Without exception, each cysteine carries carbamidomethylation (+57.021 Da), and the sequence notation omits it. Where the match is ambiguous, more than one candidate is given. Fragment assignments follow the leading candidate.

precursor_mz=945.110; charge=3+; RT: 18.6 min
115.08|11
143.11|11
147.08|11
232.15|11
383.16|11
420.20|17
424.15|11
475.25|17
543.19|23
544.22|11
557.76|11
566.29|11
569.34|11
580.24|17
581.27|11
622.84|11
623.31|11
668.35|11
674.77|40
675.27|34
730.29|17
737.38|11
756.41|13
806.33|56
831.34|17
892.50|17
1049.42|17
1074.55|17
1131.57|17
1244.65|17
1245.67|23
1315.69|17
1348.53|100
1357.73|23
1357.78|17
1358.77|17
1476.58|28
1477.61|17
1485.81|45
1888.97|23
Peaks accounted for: {"420.20": "y4", "580.24": "y5", "806.33": "y7", "1049.42": "y9", "1348.53": "y12", "674.77": "y12(2+)", "1476.58": "y13", "1131.57": "b12", "566.29": "b12(2+)", "1244.65": "b13", "622.84": "b13(2+)", "1357.73": "b14", "1485.81": "b15", "730.29": "y13-NH3(2+)"}
Best match: GISSGSQLASKDIIQPDSQDPECGMGR (highly likely)
Molecular formula: C114H189N35O45S2 | Calculated mass: 2832.3018 Da | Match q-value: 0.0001

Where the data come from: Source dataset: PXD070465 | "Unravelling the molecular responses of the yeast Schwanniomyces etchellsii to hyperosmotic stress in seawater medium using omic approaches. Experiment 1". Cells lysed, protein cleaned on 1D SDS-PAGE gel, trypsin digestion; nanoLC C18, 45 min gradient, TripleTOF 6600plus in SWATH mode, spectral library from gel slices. Conditions of this sample: organism: Schwanniomyces etchellsii; strain: CECT 11406; material: yeast cells. The sample was digested using trypsin. Measured on TripleTOF 6600+.